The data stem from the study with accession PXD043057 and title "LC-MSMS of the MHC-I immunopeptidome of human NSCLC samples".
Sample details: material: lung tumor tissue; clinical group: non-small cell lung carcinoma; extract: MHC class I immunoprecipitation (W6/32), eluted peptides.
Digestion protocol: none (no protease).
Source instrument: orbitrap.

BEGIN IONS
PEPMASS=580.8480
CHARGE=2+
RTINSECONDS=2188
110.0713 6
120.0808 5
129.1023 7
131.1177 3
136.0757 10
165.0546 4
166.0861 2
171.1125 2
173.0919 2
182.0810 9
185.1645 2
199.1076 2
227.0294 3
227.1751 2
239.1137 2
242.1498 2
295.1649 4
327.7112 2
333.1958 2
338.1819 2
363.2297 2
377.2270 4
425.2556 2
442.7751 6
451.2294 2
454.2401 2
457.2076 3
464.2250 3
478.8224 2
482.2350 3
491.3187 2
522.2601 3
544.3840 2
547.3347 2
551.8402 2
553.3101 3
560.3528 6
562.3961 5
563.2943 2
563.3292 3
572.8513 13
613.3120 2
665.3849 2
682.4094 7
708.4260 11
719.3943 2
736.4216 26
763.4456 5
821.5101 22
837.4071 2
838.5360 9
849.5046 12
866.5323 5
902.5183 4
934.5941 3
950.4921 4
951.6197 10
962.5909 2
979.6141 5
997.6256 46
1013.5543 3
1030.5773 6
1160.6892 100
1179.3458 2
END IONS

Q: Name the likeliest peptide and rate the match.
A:
- LQRQRAILY (99%)

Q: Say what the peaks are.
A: 1160.6892 [precursor], 736.4216 [b6-NH3], 849.5046 [b7-NH3], 951.6197 [a8], 136.0757 [imm. Y], 838.5360 [a7], 182.0810 [y1], 682.4094 [b5], 1030.5773 [y8-NH3], 979.6141 [b8], 866.5323 [b7], 763.4456 [y6], 295.1649 [y2], 902.5183 [y7-NH3], 377.2270 [b6++], 425.2556 [b7-NH3++], 333.1958 [b5-NH3++], 242.1498 [b2], 665.3849 [b5-NH3], 962.5909 [b8-NH3]

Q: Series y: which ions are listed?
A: y1, y2 and y6.

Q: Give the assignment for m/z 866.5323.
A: m/z 866.5323 = b7; the first 7 residues (LQRQRAI), charge 1+.

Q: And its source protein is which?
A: Large ribosomal subunit protein eL8 (RPL7A, P62424), residues 63 to 71.